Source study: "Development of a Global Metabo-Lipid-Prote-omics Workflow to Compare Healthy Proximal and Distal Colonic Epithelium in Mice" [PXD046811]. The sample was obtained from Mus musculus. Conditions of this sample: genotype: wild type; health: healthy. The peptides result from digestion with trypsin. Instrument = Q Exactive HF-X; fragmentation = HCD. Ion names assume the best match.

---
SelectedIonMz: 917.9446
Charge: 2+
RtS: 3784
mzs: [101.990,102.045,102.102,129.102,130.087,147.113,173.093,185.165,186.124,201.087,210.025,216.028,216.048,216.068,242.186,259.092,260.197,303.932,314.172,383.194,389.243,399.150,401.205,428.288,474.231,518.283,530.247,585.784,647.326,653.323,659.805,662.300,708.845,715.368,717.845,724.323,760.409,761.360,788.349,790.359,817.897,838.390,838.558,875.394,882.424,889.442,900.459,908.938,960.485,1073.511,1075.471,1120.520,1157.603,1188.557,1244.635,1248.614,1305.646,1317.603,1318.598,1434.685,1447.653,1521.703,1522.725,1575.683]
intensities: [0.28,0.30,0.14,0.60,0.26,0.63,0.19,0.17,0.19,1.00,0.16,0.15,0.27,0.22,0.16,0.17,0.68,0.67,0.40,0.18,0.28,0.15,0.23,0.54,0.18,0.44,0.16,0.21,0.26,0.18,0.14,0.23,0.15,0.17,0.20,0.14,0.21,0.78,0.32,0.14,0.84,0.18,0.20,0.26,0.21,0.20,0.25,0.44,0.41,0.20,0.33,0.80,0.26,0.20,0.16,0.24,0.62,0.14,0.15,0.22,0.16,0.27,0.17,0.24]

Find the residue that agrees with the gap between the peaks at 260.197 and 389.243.
The interval measures 129.046 and matches glutamate (E), residue mass 129.043.

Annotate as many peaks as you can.
y1 +K (147.113) | y2 +L (260.197) | y3 +E (389.243) | y4 +E (518.283) | y5 +E (647.326) | y6 +L (760.409) | y7 +E (889.442) | y8 +A (960.485) | y9 +C(+57.02) (1120.520) | y10 +K (1248.614) | y11 +G (1305.646) | y11^2 (653.323) | y12 +E (1434.685) | y12^2 (717.845) | y13 +S (1521.703) | y13^2 (761.360) | y14^2 +L (817.897) | y15^2 +E (882.424) | b2 +AE (201.087) | b3 +L (314.172) | b4 +S (401.205) | b5 +E (530.247) | b7 +GK (715.368) | b8 +C(+57.02) (875.394) | b10 +AE (1075.471) | b11 +L (1188.557) | b12 +E (1317.603) | b14 +EE (1575.683) | b14^2 (788.349) | y1-H2O (129.102) | y1-NH3 (130.087) | y2-H2O (242.186) | y12-H2O^2 (708.845) | b4-H2O (383.194) | b11-H2O^2 (585.784) | a2 (173.093) | precursor-H2O^2 (908.938) | internal GK (186.124) | internal EE (259.092) | b12 M+1 (1318.598)

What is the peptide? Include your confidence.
{"AELSEGKC(+57.02)AELEEELK": "confident"}

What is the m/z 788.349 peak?
The ion b14^2 gives the peak at m/z 788.349; it corresponds to the first 14 residues (AELSEGKCAELEEE), charge 2+.